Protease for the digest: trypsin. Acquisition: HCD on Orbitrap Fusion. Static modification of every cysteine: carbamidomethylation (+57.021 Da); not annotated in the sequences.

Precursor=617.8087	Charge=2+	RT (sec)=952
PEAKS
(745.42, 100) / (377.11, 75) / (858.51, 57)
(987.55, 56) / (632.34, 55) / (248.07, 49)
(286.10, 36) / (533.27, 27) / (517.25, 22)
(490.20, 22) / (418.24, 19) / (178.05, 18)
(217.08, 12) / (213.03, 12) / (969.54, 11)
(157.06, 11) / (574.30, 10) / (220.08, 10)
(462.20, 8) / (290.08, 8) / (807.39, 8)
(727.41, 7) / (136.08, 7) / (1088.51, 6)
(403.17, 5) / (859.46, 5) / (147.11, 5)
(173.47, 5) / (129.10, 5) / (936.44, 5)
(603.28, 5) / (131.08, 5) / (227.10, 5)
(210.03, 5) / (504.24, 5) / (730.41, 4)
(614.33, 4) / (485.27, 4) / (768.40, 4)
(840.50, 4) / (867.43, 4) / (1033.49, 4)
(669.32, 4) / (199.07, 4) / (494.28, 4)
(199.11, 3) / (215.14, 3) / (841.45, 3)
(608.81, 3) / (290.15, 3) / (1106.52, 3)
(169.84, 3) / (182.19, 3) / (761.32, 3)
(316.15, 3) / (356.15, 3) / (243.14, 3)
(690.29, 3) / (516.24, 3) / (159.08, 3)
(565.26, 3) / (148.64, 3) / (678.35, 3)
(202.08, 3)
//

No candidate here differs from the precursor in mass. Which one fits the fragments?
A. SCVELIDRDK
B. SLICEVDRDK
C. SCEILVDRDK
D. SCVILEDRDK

C fits best. Matched b and y ions by option: 8 for A, 7 for B, 14 for C and 8 for D.

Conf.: 99%
Peak labels:
- y1-H2O, 129.10
- y1, 147.11
- int. EI-CO, 215.14
- a2, 220.08
- int. EI, 243.14
- b2, 248.07
- int. CE, 290.08
- b3, 377.11
- int. CEI, 403.17
- y3, 418.24
- a4, 462.20
- y8-H2O²⁺, 485.27
- b4, 490.20
- y8²⁺, 494.28
- y4-NH3, 516.24
- y4, 533.27
- y9²⁺, 574.30
- b5, 603.28
- precursor-H2O²⁺, 608.81
- y5-H2O, 614.33
- y5, 632.34
- y6-H2O, 727.41
- y6, 745.42
- y7-H2O, 840.50
- y7, 858.51
- y8-H2O, 969.54
- y8, 987.55
- b9, 1088.51